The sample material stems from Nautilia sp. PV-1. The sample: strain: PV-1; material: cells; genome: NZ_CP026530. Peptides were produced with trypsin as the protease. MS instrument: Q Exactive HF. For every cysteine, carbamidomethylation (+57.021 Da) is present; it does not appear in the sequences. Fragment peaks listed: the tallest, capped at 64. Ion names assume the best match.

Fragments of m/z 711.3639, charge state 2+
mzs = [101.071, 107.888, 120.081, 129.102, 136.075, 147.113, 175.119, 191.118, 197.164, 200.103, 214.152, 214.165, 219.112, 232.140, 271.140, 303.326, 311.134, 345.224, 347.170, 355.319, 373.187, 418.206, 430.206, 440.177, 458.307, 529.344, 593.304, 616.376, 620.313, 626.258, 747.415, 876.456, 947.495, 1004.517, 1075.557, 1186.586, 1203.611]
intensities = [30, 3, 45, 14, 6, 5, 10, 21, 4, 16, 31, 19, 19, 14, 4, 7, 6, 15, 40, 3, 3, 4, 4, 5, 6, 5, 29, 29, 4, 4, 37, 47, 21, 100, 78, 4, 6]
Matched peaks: 175.119 [y1], 232.140 [y2], 345.224 [y3], 458.307 [y4], 529.344 [y5], 616.376 [y6], 747.415 [y7], 876.456 [y8], 947.495 [y9], 1004.517 [y10], 1075.557 [y11], 1203.611 [y12], 219.112 [b2], 347.170 [b3], 418.206 [b4], 1186.586 [y12-NH3], 593.304 [y12-H2O^2], 191.118 [a2], 200.103 [int(AQ)], 271.140 [int(AQA)], 101.071 [immonium Q], 120.081 [immonium F]
Match: FAQAGAEMSALLGR [secure]
Molecular formula: C61H100N18O19S; Calculated mass: 1420.7133 Da; Precursor error: -0.0 ppm; Explained intensity: 83%; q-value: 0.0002